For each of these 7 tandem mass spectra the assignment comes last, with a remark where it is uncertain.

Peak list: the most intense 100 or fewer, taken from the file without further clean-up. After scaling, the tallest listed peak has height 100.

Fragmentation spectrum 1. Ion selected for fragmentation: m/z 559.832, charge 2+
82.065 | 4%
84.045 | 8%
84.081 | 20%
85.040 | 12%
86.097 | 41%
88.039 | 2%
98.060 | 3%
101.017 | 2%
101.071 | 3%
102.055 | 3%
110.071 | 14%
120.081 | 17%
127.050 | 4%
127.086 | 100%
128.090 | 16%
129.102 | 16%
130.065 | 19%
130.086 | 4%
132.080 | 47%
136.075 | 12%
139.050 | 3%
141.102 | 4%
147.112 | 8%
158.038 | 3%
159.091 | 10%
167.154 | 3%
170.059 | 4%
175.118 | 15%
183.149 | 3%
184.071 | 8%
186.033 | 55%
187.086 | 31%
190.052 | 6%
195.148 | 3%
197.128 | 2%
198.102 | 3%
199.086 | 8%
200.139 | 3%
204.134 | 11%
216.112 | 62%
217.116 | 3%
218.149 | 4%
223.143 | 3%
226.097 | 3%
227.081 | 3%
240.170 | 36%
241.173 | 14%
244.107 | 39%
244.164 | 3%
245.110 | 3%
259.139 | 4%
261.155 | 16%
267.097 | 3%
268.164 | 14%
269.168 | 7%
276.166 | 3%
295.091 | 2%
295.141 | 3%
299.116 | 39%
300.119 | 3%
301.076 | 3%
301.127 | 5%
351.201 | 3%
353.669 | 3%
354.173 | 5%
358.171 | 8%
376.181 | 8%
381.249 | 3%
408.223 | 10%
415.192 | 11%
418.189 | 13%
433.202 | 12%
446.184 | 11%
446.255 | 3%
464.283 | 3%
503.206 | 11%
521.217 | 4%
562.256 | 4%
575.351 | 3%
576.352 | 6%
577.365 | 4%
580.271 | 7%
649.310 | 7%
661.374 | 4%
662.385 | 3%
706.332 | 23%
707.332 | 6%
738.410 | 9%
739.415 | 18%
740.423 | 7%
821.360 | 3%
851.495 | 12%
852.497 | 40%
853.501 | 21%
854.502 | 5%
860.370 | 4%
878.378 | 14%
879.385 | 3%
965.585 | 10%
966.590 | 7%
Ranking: {"(+57.02)-PILYSVITR": "leaning"}
Assignments: {"86.10": "imm L/I", "127.09": "a1", "128.09": "a1 iso1", "136.08": "imm Y", "175.12": "y1", "240.17": "a2", "241.17": "a2 iso1", "259.14": "y2-NH3", "268.16": "b2", "276.17": "y2", "381.25": "b3", "575.35": "y5", "738.41": "y6", "851.50": "y7"}

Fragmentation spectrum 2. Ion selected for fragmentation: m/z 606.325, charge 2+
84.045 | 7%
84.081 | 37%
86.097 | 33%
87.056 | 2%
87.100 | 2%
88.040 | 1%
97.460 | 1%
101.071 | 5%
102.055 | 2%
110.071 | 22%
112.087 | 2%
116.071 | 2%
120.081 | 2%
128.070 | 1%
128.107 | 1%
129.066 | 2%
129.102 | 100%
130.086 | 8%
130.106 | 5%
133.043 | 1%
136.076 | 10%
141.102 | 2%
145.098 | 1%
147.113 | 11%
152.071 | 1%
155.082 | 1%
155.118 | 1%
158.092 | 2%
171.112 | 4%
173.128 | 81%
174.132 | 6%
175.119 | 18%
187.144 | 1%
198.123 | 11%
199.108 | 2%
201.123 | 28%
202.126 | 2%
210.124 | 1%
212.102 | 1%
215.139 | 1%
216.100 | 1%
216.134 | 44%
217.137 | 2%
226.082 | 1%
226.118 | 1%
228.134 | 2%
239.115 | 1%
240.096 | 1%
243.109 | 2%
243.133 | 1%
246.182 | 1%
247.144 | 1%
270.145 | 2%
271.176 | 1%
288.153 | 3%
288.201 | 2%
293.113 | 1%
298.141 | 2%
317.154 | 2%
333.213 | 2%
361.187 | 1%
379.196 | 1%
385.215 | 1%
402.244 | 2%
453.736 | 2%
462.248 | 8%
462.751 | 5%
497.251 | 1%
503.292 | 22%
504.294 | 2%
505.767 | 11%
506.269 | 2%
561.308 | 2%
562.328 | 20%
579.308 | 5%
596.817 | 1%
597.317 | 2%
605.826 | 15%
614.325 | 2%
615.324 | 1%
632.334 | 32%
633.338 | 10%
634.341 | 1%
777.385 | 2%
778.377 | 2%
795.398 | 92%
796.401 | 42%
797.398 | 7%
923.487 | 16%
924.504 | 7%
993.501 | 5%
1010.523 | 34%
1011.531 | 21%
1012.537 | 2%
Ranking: {"SLSKYETNIR via the M+1 peak": "confident"}
Assignments: {"84.05": "imm E-H2O", "84.08": "imm K-NH3", "86.10": "imm L/I", "87.06": "imm N", "87.10": "imm L/I iso1", "102.06": "imm E", "112.09": "imm R-NH3", "136.08": "imm Y", "158.09": "y1-NH3", "173.13": "a2", "174.13": "a2 iso1", "175.12": "y1", "198.12": "internal SK-H2O", "201.12": "b2", "202.13": "b2 iso1", "216.13": "internal SK", "217.14": "internal SK iso1", "228.13": "internal NI", "270.15": "b3-H2O", "271.18": "y2-NH3", "288.15": "b3", "288.20": "y2", "293.11": "internal YE", "361.19": "internal SKY-H2O", "379.20": "internal SKY", "385.22": "y3-NH3", "402.24": "y3", "453.74": "y7-NH3^2+", "462.25": "y7^2+", "462.75": "y7^2+ iso1", "497.25": "y8-NH3^2+", "503.29": "y4", "504.29": "y4 iso1", "505.77": "y8^2+", "506.27": "y8^2+ iso1", "561.31": "b5-H2O", "579.31": "b5", "596.82": "precursor-H2O^2+", "597.32": "precursor-NH3^2+", "605.83": "precursor^2+", "614.33": "y5-H2O", "615.32": "y5-H2O iso1", "632.33": "y5", "633.34": "y5 iso1", "634.34": "y5 iso2", "777.39": "y6-H2O", "778.38": "y6-NH3", "795.40": "y6", "796.40": "y6 iso1", "797.40": "y6 iso2", "923.49": "y7", "993.50": "y8-NH3", "1010.52": "y8", "1011.53": "y8 iso1", "1012.54": "y8 iso2"}

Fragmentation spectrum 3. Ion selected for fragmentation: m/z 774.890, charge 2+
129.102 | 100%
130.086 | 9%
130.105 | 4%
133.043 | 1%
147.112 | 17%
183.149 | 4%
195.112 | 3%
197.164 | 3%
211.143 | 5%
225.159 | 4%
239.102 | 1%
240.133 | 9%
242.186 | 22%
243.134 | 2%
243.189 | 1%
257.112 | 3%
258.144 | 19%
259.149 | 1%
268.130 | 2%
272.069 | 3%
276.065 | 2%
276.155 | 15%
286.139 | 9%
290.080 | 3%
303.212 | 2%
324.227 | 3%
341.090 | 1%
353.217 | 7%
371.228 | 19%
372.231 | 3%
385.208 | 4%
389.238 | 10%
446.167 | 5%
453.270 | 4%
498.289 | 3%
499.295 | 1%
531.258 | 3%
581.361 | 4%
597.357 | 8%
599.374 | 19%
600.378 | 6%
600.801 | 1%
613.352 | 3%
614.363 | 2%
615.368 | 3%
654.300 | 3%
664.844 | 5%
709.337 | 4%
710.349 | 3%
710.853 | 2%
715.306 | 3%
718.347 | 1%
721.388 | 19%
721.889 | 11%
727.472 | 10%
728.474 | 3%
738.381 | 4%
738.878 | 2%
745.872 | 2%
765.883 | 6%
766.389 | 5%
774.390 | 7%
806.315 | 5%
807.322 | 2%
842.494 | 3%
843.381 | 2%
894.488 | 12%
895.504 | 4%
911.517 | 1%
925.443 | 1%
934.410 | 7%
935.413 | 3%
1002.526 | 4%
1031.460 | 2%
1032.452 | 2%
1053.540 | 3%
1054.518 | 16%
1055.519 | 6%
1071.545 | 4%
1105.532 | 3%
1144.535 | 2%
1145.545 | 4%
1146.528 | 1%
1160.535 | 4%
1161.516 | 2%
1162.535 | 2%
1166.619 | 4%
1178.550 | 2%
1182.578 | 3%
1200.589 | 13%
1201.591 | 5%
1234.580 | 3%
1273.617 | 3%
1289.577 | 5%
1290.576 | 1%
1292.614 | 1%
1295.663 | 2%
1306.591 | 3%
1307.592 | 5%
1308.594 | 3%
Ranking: {"LKEC(+57.02)C(+57.02)DKP(+15.99)LLEK": "leaning"}
Assignments: {"129.10": "y1-H2O", "130.09": "y1-NH3", "130.11": "y1-H2O iso1", "133.04": "imm C(cam)", "147.11": "y1", "225.16": "b2-NH3", "242.19": "b2", "243.19": "b2 iso1", "258.14": "y2-H2O", "259.15": "y2-H2O iso1", "276.16": "y2", "353.22": "b3-H2O", "371.23": "b3", "372.23": "b3 iso1", "389.24": "y3", "531.26": "b4", "597.36": "y5-H2O", "615.37": "y5", "654.30": "y10^2+", "709.34": "y11-H2O^2+", "718.35": "y11^2+", "765.88": "precursor-H2O^2+", "766.39": "precursor-H2O^2+ iso1", "806.32": "b6", "807.32": "b6 iso1", "934.41": "b7", "935.41": "b7 iso1", "1160.54": "b9", "1161.52": "y9-NH3", "1178.55": "y9", "1273.62": "b10", "1289.58": "y10-H2O", "1290.58": "y10-H2O iso1", "1307.59": "y10", "1308.59": "y10 iso1"}

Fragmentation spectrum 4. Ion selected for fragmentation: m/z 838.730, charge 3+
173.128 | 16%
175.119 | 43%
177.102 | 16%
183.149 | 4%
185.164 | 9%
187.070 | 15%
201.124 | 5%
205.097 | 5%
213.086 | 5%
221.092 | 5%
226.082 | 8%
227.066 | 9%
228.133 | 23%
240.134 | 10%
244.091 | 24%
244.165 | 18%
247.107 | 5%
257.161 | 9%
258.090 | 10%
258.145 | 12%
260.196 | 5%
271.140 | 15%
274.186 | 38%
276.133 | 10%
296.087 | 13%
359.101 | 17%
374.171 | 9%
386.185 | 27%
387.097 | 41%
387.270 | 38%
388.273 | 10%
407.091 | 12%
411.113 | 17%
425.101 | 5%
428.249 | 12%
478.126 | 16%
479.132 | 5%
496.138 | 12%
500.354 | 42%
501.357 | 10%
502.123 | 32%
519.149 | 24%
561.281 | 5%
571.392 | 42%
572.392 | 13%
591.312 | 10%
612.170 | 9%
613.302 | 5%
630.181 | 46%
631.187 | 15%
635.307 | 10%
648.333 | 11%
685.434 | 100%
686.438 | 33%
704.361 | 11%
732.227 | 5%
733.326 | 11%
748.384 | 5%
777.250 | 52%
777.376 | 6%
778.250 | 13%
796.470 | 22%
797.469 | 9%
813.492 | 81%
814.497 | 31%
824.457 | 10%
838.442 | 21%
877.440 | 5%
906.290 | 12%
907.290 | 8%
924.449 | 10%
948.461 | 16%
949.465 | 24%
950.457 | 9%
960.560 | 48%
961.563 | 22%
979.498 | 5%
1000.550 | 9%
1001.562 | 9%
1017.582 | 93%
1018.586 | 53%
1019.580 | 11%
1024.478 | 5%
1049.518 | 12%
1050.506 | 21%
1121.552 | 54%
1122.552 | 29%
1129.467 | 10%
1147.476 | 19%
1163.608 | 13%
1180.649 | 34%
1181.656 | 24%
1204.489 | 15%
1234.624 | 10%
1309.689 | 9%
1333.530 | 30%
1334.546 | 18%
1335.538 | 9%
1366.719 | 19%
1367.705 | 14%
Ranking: {"VQYEGDDSPC(+57.02)KIPFEIMDLEK via the M+1 peak": "leaning"}
Assignments: {"228.13": "b2", "258.15": "y2-H2O", "374.17": "b3-NH3", "561.28": "y9^2+", "635.31": "y5", "748.38": "y6", "877.44": "y7", "1121.55": "y9", "1122.55": "y9 iso1", "1234.62": "y10"}

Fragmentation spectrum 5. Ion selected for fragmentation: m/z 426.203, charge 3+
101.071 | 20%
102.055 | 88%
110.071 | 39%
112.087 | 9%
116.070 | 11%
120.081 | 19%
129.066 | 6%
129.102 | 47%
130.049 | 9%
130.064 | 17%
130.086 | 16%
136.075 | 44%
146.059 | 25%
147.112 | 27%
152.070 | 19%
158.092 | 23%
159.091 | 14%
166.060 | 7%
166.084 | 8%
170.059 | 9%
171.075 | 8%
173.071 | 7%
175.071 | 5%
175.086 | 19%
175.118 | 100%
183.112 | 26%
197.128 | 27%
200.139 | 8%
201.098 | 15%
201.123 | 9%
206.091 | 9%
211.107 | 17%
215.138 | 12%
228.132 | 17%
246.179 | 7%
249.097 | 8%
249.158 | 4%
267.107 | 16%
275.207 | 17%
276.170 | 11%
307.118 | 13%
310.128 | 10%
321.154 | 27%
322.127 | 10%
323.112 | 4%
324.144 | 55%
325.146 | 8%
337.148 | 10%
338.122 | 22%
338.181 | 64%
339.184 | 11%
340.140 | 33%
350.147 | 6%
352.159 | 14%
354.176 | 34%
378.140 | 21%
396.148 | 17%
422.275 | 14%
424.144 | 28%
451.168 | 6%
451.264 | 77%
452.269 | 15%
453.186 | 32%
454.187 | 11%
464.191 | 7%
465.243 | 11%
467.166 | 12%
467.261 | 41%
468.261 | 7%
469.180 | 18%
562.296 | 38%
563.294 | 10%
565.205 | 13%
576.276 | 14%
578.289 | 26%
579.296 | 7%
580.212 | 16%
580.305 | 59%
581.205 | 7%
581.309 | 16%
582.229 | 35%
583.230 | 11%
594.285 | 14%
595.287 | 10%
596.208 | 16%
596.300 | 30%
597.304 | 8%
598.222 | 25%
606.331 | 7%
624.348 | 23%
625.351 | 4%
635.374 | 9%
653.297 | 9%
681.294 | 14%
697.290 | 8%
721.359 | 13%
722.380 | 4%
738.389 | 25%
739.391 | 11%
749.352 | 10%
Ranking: {"WH(+15.99)EEVEIYR": "doubtful", "W(+15.99)HEEVEIYR": "doubtful"}
Assignments (best match): {"102.06": "imm E", "110.07": "imm H", "112.09": "imm R-NH3", "136.08": "imm Y", "158.09": "y1-NH3", "159.09": "imm W", "175.12": "y1", "321.15": "y2-NH3", "322.13": "b2-H2O", "338.18": "y2", "339.18": "y2 iso1", "340.14": "b2", "451.17": "b3-H2O", "451.26": "y3", "452.27": "y3 iso1", "469.18": "b3", "562.30": "y4-H2O", "563.29": "y4-H2O iso1", "580.21": "b4-H2O", "580.31": "y4", "581.31": "y4 iso1", "598.22": "b4", "697.29": "b5"}

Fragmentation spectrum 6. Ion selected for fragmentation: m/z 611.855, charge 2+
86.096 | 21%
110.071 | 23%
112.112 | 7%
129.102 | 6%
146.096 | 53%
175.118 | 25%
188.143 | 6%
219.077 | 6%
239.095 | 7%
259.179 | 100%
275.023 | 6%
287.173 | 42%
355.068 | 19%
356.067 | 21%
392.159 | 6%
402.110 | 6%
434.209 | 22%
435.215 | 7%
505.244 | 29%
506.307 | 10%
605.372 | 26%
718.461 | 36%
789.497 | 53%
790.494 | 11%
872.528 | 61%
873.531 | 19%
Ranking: {"(+26.02)-LFM(+15.99)ALVAFLR": "fairly confident"}
Assignments: {"86.10": "imm L/I", "112.11": "a1", "175.12": "y1", "219.08": "internal M(+15.99)A", "259.18": "a2", "287.17": "b2", "434.21": "b3", "435.22": "b3 iso1", "505.24": "b4", "506.31": "y4", "605.37": "y5", "718.46": "y6", "789.50": "y7", "790.49": "y7 iso1", "872.53": "y8-CH4SO", "873.53": "y8-CH4SO iso1"}

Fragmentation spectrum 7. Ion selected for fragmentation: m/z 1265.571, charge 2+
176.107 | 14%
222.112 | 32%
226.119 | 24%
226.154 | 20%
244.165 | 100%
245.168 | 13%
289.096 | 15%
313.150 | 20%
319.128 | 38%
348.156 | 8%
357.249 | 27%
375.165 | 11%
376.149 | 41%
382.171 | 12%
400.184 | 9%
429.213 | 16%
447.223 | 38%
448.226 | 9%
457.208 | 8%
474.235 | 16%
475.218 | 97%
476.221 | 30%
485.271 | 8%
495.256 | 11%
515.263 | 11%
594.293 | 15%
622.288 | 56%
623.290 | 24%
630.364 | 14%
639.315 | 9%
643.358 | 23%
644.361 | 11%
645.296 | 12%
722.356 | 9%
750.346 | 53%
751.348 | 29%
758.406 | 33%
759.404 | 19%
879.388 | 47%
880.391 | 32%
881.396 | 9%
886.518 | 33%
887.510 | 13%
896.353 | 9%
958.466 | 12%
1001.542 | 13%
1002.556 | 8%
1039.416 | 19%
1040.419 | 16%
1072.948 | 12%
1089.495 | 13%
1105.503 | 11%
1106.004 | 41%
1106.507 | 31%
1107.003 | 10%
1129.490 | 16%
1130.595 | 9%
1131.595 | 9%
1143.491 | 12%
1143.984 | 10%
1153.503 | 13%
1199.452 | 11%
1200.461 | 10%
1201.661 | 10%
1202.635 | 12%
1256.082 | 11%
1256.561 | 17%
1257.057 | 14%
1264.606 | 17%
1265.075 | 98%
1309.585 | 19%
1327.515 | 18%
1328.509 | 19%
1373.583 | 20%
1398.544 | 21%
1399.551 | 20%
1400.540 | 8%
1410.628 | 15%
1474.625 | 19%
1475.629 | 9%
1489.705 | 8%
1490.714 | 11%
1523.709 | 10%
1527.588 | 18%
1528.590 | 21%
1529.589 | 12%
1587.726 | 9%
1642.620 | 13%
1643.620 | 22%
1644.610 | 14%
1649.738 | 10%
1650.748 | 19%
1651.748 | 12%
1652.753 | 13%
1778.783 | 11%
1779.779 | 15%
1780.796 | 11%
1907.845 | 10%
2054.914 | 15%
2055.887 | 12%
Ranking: {"PQSSITEAELTGYGTVTM(+15.99)EC(+57.02)SPR": "fairly confident", "PQSSITEAELTGYGTVTMEC(+57.02)SP(+15.99)R": "doubtful"}
Assignments (best match): {"226.12": "b2", "313.15": "b3", "382.17": "b4-H2O", "400.18": "b4", "495.26": "b5-H2O", "896.35": "y7", "1089.50": "y10-CH4SO", "1153.50": "y10", "1256.56": "precursor-H2O^2+", "1257.06": "precursor-H2O^2+ iso1", "1309.59": "y12-CH4SO", "1373.58": "y12", "1410.63": "y13-CH4SO", "1474.63": "y13", "1475.63": "y13 iso1", "1523.71": "y14-CH4SO", "1587.73": "y14", "1652.75": "y15-CH4SO"}

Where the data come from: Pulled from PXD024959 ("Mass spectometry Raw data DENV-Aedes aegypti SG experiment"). The study covers Aedes aegypti and Dengue virus. Digestion enzyme: trypsin.